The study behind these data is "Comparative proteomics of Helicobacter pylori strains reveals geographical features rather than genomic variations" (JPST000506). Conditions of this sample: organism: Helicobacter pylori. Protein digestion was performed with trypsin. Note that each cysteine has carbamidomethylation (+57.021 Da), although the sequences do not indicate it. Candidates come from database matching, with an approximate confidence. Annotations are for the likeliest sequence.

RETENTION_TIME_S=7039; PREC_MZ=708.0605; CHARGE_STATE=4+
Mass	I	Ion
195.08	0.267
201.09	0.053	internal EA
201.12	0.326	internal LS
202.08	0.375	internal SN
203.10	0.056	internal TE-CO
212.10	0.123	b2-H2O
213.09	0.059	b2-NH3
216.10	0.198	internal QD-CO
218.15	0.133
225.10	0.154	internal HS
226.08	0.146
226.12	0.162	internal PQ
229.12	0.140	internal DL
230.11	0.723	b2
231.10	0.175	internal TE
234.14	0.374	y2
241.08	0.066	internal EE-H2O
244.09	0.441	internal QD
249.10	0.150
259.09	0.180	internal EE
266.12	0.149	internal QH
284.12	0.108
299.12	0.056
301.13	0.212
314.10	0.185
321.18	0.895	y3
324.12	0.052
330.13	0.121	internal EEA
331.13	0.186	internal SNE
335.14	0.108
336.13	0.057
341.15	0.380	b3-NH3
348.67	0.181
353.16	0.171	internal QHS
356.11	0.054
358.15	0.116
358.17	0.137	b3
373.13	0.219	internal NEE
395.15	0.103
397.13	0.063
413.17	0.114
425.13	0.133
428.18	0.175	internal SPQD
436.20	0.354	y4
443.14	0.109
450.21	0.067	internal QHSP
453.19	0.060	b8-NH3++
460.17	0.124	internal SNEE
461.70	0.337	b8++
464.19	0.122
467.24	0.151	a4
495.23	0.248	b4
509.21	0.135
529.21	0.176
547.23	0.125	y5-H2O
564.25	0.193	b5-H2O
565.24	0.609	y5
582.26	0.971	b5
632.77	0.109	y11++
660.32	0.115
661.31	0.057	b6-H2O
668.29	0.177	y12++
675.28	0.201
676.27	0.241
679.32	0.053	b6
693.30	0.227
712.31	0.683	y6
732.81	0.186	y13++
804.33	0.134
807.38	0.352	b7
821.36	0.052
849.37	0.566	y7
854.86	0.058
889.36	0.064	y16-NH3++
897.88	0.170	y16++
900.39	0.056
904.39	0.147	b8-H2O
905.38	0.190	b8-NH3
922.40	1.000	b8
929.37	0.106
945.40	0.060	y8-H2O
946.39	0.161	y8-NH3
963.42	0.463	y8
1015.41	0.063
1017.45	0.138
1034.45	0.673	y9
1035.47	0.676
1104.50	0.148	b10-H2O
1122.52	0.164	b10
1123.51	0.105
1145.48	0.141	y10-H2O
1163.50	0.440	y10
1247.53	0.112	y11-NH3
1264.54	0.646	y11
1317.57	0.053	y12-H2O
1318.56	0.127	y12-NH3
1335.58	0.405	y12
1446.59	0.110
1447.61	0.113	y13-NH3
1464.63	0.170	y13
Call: TQQHSPQDLSNEEATEANHFEDSSK
Conf.: confident
Chemical formula: C115H173N35O49
Precursor mass error: +0.3 ppm
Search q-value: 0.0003
Precursor neutral mass: 2828.213 Da